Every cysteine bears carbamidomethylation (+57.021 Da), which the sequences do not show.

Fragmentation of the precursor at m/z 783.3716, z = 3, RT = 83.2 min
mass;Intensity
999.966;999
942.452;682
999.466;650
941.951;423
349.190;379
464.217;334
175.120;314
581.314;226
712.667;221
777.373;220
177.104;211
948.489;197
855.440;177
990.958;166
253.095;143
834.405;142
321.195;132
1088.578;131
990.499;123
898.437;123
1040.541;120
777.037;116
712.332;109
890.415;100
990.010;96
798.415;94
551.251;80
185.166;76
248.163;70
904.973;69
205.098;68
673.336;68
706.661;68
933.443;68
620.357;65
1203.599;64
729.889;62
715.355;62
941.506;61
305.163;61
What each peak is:
ion	m/z
y1	175.120
a2	185.166
y2-NH3	305.163
y9^2	581.314
y5	620.357
y17^3	712.332
y17^3 isotope	712.667
y13^2	834.405
b8-H2O	890.415
y14^2	898.437
y15-NH3^2	933.443
y15^2	941.951
y15^2 isotope	942.452
y16-NH3^2	990.958
y16^2	999.466
y16^2 isotope	999.966
Best hit: VIHDSQNNYDREQQQGLFR isolated at M+1
Match confidence: 80%
Not ruled out: nothing close
Neutral mass: 2347.093 Da (M+1 peak)

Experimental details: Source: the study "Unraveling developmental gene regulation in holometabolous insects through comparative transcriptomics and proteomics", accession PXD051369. The sample under study is from Bombyx mori. Conditions of this sample: material: whole animal; time: egg, freshly laid (white); stage: egg. The digestion used trypsin. Spectra were acquired by HCD fragmentation; the instrument was Orbitrap Exploris 480.